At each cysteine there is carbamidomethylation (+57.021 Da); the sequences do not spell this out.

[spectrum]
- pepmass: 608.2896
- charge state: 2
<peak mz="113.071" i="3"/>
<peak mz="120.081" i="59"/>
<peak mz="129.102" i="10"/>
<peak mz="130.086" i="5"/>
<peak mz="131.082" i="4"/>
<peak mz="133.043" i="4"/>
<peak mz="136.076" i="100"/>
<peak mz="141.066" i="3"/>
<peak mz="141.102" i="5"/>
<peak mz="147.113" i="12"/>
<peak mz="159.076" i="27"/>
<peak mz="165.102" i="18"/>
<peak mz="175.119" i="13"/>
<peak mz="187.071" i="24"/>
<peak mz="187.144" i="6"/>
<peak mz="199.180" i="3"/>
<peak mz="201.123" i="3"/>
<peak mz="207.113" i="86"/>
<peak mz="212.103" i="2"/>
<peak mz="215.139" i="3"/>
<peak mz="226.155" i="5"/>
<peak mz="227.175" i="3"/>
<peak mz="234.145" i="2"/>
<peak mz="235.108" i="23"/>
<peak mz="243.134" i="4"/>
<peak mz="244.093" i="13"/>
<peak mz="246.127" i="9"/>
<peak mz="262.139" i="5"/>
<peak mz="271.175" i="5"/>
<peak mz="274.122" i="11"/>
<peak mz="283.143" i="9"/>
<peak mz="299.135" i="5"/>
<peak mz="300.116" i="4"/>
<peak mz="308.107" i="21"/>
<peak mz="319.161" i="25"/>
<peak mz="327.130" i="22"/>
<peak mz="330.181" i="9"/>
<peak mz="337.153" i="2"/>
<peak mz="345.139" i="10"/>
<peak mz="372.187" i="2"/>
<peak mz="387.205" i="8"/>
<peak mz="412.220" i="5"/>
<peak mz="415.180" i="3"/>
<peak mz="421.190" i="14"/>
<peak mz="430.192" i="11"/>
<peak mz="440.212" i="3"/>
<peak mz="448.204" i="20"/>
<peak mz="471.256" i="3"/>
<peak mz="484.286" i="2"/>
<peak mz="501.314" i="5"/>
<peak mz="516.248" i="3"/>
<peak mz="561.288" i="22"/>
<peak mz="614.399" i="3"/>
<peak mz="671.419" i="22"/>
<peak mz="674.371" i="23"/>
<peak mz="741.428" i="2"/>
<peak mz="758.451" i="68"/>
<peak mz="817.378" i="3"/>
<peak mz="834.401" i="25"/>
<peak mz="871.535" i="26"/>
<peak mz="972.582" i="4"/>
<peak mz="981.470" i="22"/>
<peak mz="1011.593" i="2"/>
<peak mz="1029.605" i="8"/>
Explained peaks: y1 +K (147.113), y2 +D (262.139), y3 +G (319.161), y4 +E (448.204), y5 +L (561.288), y6 +L (674.371), y7 +C (834.401), y8 +F (981.470), b2 +AY (235.108), y1-H2O (129.102), y1-NH3 (130.086), y4-H2O (430.192), y7-NH3 (817.378), a2 (207.113), internal-EG-CO (159.076), internal-EG (187.071), internal-LL-CO (199.180), internal-LE-CO (215.139), internal-LL (227.175), internal-LE (243.134), internal-CL-CO (246.127), internal-CL (274.122), internal-FC (308.107), internal-CLL (387.205), internal-LEGD (415.180), internal-FCL (421.190), internal-CLLE (516.248), F immonium (120.081), C(cam) immonium (133.043), Y immonium (136.076)
Best match: AYFCLLEGDK
Assignment confidence: 99%
Runners-up: -
PTMs: only the fixed ones | Theoretical neutral mass: 1214.5642 Da | Bonds covered: 8 of 9

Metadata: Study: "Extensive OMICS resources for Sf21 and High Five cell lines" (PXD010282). The study's record names Spodoptera frugiperda and Trichoplusia ni. Digestion enzyme: trypsin. Fragment m/z values are singly charged equivalents where a charge could be assigned, and as recorded otherwise.